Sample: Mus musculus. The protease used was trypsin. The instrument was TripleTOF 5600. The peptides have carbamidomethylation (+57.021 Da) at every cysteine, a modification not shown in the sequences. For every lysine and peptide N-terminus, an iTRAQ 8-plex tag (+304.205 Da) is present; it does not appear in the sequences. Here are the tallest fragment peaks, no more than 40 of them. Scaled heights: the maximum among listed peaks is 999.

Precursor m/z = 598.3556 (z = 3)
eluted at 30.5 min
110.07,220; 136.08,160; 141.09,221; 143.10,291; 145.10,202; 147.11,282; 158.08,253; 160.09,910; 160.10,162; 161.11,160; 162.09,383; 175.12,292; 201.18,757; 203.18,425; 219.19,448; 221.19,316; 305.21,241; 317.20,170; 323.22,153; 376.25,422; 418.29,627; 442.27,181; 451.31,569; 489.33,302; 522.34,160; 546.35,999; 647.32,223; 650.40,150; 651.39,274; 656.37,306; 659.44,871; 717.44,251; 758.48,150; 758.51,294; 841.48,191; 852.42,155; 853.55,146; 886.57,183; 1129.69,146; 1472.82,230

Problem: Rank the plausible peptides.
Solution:
1. LQLVQAGQAEK (prob. 99%)

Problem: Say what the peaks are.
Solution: 305.21 (cleaved tag) | 317.20 (y3-H2O^2) | 418.29 (b1) | 451.31 (y1) | 546.35 (b2) | 651.39 (y3) | 659.44 (b3) | 758.51 (b4) | 886.57 (b5)

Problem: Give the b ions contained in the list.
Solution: b1, b2, b3, b4 and b5.